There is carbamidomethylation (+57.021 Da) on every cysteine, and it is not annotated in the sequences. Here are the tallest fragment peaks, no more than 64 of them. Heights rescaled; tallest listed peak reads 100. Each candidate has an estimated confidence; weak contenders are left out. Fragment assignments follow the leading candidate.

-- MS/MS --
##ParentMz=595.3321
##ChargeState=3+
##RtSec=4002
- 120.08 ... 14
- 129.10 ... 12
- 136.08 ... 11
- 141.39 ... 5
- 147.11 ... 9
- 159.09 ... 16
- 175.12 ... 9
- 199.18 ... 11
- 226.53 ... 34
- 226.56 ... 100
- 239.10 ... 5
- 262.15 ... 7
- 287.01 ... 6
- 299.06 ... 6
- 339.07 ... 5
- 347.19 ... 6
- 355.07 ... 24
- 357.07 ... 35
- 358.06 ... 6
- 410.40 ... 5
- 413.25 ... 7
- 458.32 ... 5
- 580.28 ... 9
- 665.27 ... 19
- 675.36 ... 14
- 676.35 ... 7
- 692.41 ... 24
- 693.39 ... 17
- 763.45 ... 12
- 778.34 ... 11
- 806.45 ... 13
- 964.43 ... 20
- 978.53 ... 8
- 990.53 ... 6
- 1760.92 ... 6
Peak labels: 175.12 -> y1; 458.32 -> y4; 692.41 -> y6; 763.45 -> y7; 978.53 -> y9; 580.28 -> b7; 347.19 -> b8++; 806.45 -> b9; 675.36 -> b8-H2O; 120.08 -> imm F
Sequences that fit:
1. GLHAGGSIINTASFVALR	0.90
Elemental formula: C79H130N24O23; Calculated mass: 1782.9741 Da; Precursor error: +0.2 ppm; Backbone bonds with an ion: 7 of 17

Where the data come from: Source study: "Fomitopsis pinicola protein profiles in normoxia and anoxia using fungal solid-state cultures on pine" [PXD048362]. Organism: Fomitopsis pinicola. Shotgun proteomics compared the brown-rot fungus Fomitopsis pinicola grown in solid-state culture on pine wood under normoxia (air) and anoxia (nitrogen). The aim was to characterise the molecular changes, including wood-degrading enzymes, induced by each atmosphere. Protease used: trypsin. Note that the instrument was Orbitrap Exploris 480.